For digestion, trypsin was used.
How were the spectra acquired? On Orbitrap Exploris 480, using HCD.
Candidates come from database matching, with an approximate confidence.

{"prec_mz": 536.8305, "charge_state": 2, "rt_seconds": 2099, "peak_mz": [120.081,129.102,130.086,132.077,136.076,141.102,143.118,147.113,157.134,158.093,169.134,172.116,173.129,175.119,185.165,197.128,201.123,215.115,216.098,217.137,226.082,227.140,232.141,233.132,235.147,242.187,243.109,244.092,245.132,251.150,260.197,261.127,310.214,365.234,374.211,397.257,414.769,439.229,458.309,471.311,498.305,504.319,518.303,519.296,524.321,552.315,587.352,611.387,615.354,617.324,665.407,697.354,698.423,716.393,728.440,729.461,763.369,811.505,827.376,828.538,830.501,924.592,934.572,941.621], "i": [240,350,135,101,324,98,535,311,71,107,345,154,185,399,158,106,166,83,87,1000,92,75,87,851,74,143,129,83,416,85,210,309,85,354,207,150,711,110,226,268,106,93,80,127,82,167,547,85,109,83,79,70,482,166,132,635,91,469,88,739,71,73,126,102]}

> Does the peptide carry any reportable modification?
No reportable modification.

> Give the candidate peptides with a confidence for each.
MILKELIGR
Probability correct: 99%

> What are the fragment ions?
a2 (217.137) | y7 (828.538) | y7²⁺ (414.769) | y5 (587.352) | y6-NH3 (698.423) | y7-NH3 (811.505) | b2 (245.132) | y1 (175.119) | y8²⁺ (471.311) | y4 (458.309) | int(LK) (242.187) | b6 (728.440) | b5 (615.354) | y1-NH3 (158.093) | y8 (941.621) | y2 (232.141) | y2-NH3 (215.115) | b4-NH3²⁺ (235.147) | y8-NH3 (924.592)

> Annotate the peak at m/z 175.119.
The peak at m/z 175.119 is the ion y1, which here means the last residue (R), charge 1+.

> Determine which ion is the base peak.
That peak, m/z 217.137, is a2: the first 2 residues (MI), charge 1+, minus CO.

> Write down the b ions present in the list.
b2, b5 and b6.

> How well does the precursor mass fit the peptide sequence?
The calculated value is m/z 536.8310, and the resulting error is -0.9 ppm.